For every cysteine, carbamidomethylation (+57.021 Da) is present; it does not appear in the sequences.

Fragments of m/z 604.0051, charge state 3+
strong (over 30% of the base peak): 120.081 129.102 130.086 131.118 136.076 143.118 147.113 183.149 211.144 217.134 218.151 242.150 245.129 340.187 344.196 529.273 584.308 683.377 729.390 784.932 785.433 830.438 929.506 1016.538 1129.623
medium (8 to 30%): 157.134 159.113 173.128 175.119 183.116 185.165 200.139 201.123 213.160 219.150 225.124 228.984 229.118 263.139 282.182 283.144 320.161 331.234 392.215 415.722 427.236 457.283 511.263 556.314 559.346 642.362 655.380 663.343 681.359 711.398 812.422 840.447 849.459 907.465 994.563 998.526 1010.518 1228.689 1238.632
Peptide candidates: unknown

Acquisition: Conditions of this sample: organism: Metallosphaera javensis; material: whole cells; treatment: none (host monoculture). The sample was digested using trypsin. Setup: Orbitrap Exploris 480, HCD.